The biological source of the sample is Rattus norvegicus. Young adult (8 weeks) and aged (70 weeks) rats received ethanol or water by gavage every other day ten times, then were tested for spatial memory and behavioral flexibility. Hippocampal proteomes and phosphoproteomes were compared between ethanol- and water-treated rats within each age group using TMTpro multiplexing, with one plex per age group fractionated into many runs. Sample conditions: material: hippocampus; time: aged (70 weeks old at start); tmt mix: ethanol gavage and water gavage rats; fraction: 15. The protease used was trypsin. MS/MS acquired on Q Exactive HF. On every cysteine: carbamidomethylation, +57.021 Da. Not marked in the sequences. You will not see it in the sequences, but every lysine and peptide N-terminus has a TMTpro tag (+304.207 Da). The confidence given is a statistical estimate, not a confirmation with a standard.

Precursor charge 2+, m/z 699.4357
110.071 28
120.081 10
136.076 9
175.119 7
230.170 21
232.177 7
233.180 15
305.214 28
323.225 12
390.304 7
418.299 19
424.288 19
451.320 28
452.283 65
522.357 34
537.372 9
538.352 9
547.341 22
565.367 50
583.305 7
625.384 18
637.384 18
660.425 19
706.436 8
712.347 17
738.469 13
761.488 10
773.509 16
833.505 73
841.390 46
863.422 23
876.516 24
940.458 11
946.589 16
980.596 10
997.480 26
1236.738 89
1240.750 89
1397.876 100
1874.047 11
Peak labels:
  451.320 y1
  522.357 y2
  637.384 y3
  833.505 y5
  946.589 y6
  452.283 b1
  565.367 b2
  761.488 b4
  876.516 b5
  424.288 a1
  537.372 a2
  120.081 F immonium
  305.214 tag ion
Candidates:
#1 FLPVDAK [confident, 99%]
PTMs: only the fixed ones; Molecular formula: C54[13C]14H110N10[15N]4O16; Calculated mass: 1396.8575 Da; Precursor mass error: -0.5 ppm; Explained intensity: 37%; Backbone bonds with an ion: 5 of 6; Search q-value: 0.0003; Source protein: Calcium release-activated calcium modulator 2 protein (Orai2, B2ZDP9); Organism: Rattus norvegicus; Neutral mass: 1396.857 Da; Order taken from the database: P3-V4
Looks chimeric with: LEILSSK (2+), giving y2 538.352, b2 547.341, y3 625.384, b3 660.425, y4 738.469, b4 773.509, y6 980.596